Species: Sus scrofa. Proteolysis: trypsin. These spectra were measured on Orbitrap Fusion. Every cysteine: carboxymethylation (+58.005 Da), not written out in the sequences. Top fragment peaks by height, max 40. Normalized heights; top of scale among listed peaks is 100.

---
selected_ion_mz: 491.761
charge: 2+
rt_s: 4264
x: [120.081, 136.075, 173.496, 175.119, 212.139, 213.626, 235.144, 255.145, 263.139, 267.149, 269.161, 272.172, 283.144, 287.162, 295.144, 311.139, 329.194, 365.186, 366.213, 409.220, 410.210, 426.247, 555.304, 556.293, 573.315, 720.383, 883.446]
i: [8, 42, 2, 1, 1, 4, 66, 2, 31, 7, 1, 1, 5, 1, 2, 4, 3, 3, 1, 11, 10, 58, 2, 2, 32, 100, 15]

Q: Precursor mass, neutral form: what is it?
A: Take the m/z, subtract 1.00728, multiply what remains by 2, and you get 981.507 Da.

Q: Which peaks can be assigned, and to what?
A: y1 (175.119); y2 (272.172); y3 (329.194); y4 (426.247); y4++ (213.626); y5 (573.315); y5++ (287.162); y6 (720.383); y7 (883.446); b2 (263.139); b3 (410.210); y2-NH3 (255.145); y4-NH3 (409.220); y5-NH3 (556.293); a2 (235.144); internal-FF-CO (267.149); internal-YF-CO (283.144); internal-FF (295.144); internal-YF (311.139); immonium F (120.081); immonium Y (136.075)

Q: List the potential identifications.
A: VYFFPGPR (firm, 99%)

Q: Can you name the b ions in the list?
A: b2 and b3.

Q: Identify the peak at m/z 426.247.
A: At m/z 426.247 the ion is y4, which denotes the last 4 residues (PGPR), charge 1+.

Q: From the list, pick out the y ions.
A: y1, y2, y3, y4, y5, y6 and y7.

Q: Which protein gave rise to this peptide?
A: Olfactomedin-like domain-containing protein (A0A4X1SIJ4), residues 175 to 182 (not unique: other genes encoding it, 11).